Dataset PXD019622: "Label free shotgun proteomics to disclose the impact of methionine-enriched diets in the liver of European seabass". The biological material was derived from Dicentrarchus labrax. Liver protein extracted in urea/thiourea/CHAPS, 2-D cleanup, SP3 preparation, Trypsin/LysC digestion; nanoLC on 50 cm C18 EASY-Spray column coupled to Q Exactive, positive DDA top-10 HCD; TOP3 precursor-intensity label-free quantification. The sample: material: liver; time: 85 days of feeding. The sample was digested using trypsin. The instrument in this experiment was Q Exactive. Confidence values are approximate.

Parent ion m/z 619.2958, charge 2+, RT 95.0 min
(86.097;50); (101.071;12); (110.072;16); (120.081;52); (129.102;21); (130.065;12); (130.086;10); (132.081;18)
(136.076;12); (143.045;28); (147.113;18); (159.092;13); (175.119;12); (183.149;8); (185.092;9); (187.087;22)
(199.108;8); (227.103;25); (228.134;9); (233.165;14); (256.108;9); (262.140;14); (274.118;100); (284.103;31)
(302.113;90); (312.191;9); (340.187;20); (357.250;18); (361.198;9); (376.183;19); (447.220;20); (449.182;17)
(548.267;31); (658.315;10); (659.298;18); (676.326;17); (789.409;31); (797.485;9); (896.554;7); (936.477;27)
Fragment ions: 147.113 y1 +K, 262.140 y2 +D, 376.183 y3 +N, 447.220 y4 +A, 548.267 y5 +T, 676.326 y6 +Q, 789.409 y7 +L, 936.477 y8 +F, 302.113 b2 +DW, 449.182 b3 +F, 129.102 y1-H2O, 130.086 y1-NH3, 658.315 y6-H2O, 659.298 y6-NH3, 284.103 b2-H2O, 274.118 a2, 86.097 immonium L/I, 101.071 immonium Q, 120.081 immonium F, 159.092 immonium W
Candidate: DWFLQTANDK
ID confidence: 99%
PTMs: none | Theoretical neutral mass: 1236.5775 Da | Precursor mass error: -0.4 ppm | Share of listed intensity explained: 69% | Observed mass: 1236.577 Da | Residues whose order the peaks leave open: D1-W2